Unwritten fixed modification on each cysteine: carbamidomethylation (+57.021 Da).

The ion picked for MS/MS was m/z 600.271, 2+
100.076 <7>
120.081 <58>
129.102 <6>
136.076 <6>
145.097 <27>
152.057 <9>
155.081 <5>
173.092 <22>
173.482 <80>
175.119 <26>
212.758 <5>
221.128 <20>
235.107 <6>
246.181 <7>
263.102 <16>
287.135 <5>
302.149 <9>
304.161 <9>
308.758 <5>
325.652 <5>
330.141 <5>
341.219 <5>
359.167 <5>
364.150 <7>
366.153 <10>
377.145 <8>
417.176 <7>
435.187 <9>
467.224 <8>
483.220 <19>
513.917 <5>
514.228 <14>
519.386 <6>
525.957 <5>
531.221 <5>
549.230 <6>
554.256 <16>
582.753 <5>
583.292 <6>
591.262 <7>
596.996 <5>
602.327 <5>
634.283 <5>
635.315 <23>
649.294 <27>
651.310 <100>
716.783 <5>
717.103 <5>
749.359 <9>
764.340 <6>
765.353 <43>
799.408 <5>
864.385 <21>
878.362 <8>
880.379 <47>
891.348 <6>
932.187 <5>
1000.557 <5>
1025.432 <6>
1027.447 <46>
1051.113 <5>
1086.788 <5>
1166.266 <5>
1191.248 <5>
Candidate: ATFDNP(+15.99)AYER (30%); else something else (70%)
Labelled peaks: 120.081 -> Imm-F | 136.076 -> Imm-Y | 145.097 -> a2 | 155.081 -> b2-18 | 173.092 -> b2 | 175.119 -> y1 | 235.107 -> int(AY) | 263.102 -> int(FD) | 287.135 -> y2-17 | 302.149 -> b3-18 | 304.161 -> y2 | 364.150 -> int(TFD) | 377.145 -> int(FDN) | 417.176 -> b4-18 | 435.187 -> b4 | 467.224 -> y3 | 514.228 -> y8^2+ | 531.221 -> b5-18 | 549.230 -> b5 | 591.262 -> parent-18^2+ | 634.283 -> y5-17 | 651.310 -> y5 | 765.353 -> y6 | 878.362 -> b8-18 | 880.379 -> y7 | 1027.447 -> y8

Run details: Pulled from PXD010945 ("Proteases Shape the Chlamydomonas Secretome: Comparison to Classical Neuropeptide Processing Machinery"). Taxonomy: Chlamydomonas reinhardtii. Experimental condition: material: soluble secretome of mating gametes; extract: SDS-PAGE gel slice, tryptic digest. Digest: trypsin. Instrument = Orbitrap Fusion; fragmentation = HCD.